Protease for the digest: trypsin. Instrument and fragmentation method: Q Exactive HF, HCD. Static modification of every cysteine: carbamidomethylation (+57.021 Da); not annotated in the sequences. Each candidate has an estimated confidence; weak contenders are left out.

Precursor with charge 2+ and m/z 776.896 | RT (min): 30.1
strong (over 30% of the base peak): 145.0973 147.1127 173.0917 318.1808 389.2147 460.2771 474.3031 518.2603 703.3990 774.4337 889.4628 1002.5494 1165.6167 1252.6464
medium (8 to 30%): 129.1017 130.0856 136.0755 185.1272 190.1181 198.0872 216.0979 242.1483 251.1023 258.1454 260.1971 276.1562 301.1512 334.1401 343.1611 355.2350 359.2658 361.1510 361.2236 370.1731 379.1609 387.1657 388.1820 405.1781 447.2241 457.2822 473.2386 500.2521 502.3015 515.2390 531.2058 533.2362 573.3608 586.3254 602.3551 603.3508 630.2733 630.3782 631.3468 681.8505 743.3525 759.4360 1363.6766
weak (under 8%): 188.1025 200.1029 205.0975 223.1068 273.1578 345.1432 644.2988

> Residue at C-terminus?
Lysine, K.

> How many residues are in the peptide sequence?
Number of residues: 14.

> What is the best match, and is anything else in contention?
TAQSYIDATNEVIK [high]

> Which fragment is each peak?
y8 = 889.4628, y9 = 1002.5494, y11 = 1252.6464, y10 = 1165.6167, y7 = 774.4337, a2 = 145.0973, b2 = 173.0917, y6 = 703.3990, y1 = 147.1127, int QS-H2O = 198.0872, b3 = 301.1512, int QS = 216.0979, b4-H2O = 370.1731, y2 = 260.1971, imm. Y = 136.0755, y5 = 602.3551, int NEV = 343.1611, y12-H2O 2+ = 681.8505, b4 = 388.1820, int QSY-H2O = 361.1510, y3 = 359.2658, y12-NH3 = 1363.6766, y1-NH3 = 130.0856, y1-H2O = 129.1017, int QSY = 379.1609, int SY = 251.1023, b5-H2O = 533.2362, int TNE = 345.1432, int AQ = 200.1029, int QS-CO = 188.1025, a3 = 273.1578, int SY-CO = 223.1068